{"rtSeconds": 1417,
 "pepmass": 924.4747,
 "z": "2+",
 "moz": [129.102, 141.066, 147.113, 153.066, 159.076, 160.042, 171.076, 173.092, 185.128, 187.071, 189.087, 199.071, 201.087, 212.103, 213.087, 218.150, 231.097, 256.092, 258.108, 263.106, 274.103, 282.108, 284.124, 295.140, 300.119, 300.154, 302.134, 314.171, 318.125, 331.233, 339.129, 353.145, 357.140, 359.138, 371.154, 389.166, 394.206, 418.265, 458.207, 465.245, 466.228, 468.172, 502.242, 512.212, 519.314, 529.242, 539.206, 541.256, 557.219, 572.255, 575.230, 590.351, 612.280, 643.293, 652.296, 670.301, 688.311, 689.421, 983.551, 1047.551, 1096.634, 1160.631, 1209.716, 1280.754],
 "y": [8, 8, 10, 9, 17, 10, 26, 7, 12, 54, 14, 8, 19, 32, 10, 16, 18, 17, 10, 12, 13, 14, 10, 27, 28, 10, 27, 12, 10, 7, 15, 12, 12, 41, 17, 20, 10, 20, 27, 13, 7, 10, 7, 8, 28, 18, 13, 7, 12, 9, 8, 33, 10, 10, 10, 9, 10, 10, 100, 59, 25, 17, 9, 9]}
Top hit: GESTEALLPNM[Oxidation]VATSLAK
Estimated confidence: 99%
Modifications: oxidation on M11 | Monoisotopic mass: 1846.9346 Da | Error: +0.1 ppm | Share of listed intensity explained: 60% | Observed mass: 1846.935 Da | Order not shown by the fragments: G1-E2, T4-A6, P9-M11
Interpreted peaks: y10-64 at 983.551; y10 at 1047.551; b2 at 187.071; int. PNM[Oxidation] at 359.138; y6 at 590.351; y5 at 519.314; int. PNM[Oxidation]V at 458.207; int. TEA at 302.134; y11-64 at 1096.634; int. STEA at 389.166; y4 at 418.265; int. PNM[Oxidation]VA at 529.242; b3-18 at 256.092; a2 at 159.076; y11 at 1160.631; y2 at 218.150; b3 at 274.103; b4-18 at 357.140; b6-18 at 557.219; int. EAL at 314.171; b7 at 688.311; y1 at 147.113; int. TEA-18 at 284.124; y7 at 689.421; y12-64 at 1209.716; b7-18 at 670.301; y13-64 at 1280.754; y1-18 at 129.102; b6 at 575.230; y3 at 331.233

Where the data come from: The peptides result from digestion with trypsin. Ions fragmented via HCD.